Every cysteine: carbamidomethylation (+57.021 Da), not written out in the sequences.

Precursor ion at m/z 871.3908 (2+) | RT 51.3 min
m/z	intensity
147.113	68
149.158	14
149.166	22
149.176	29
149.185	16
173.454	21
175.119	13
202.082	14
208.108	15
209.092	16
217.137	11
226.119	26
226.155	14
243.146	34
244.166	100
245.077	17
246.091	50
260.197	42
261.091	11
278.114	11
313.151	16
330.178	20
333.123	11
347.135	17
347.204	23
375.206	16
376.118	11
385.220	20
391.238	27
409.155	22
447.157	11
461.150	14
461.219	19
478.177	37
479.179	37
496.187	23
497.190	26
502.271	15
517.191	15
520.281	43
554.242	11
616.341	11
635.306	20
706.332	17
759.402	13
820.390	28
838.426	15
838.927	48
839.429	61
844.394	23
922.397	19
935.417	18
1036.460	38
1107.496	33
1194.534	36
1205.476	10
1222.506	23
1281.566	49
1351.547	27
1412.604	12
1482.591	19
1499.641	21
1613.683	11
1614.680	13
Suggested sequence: KNSMSSATDNADEMIK [almost certain, 99%]
Elemental formula: C68H116N20O29S2
Calculated mass: 1740.7658 Da
Precursor mass error: +0.7 ppm
Explained intensity: 50%
Bond coverage: 14 of 15
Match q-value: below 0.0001
Source protein: ATP synthase gamma chain (atpG, Q8RGE1)
Location: 239-254
Precursor neutral mass: 1740.767 Da
Residues whose order the peaks leave open: N10-A11
Fragment ions: 147.113 = y1, 202.082 = int(NS), 226.119 = b2-NH3, 243.146 = b2, 245.077 = int(DE), 260.197 = y2, 261.091 = int(EM), 313.151 = b3-NH3, 330.178 = b3, 333.123 = int(NSM), 376.118 = int(DEM), 391.238 = y3, 447.157 = int(ADEM), 461.219 = b4, 502.271 = y4-H2O, 520.281 = y4, 554.242 = b11^2, 635.306 = y5, 820.390 = y7, 922.397 = b9, 935.417 = y8, 1036.460 = y9, 1107.496 = y10, 1194.534 = y11, 1205.476 = b12-NH3, 1222.506 = b12, 1281.566 = y12, 1351.547 = b13, 1412.604 = y13, 1482.591 = b14, 1499.641 = y14, 1613.683 = y15, 1614.680 = y15+i

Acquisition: The origin of the sample is Fusobacterium nucleatum subsp. nucleatum ATCC 23726. Recorded for this sample: strain: ATCC 23726; material: cells; genome: NZ_CP028109.1. The proteins underwent trypsin digestion. Instrument: Orbitrap Fusion; fragmentation: HCD.